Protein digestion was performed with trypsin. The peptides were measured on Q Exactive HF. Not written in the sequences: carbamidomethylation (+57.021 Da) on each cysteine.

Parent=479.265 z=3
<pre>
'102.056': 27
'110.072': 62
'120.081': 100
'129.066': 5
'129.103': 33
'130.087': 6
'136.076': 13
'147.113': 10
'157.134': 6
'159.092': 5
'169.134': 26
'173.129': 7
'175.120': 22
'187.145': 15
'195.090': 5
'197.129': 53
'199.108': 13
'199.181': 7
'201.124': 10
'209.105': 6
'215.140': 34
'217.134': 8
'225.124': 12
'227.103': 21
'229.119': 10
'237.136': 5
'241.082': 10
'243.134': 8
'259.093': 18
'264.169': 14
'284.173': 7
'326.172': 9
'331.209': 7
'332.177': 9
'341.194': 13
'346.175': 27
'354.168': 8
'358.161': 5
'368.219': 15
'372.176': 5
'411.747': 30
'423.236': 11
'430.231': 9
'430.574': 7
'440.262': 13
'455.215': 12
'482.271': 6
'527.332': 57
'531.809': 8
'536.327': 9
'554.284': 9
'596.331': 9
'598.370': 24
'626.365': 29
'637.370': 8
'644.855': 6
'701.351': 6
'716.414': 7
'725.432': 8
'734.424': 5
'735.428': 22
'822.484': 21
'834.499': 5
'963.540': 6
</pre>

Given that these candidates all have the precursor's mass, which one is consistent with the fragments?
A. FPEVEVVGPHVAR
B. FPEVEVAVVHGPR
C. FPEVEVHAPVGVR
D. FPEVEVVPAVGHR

Candidate C, FPEVEVHAPVGVR. Matched b and y ions: 10 for A, 10 for B, 14 for C and 10 for D.

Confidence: secure
Annotation:
| m/z | ion |
|---|---|
| 175.120 | y1 |
| 331.209 | y3 |
| 527.332 | y5 |
| 264.169 | y5 2+ |
| 598.370 | y6 |
| 735.428 | y7 |
| 368.219 | y7 2+ |
| 834.499 | y8 |
| 963.540 | y9 |
| 482.271 | y9 2+ |
| 531.809 | y10 2+ |
| 596.331 | y11 2+ |
| 644.855 | y12 2+ |
| 701.351 | b6 |
| 217.134 | a2 |
| 346.175 | a3 |
| 169.134 | PV-CO internal |
| 197.129 | PV internal |
| 199.108 | PE-CO internal |
| 201.124 | EV-CO internal |
| 209.105 | HA internal |
| 227.103 | PE internal |
| 229.119 | EV internal |
| 237.136 | VH internal |
| 326.172 | PEV internal |
| 358.161 | EVE internal |
| 455.215 | PEVE internal |
| 554.284 | PEVEV internal |
| 102.056 | immonium E |
| 110.072 | immonium H |
| 120.081 | immonium F |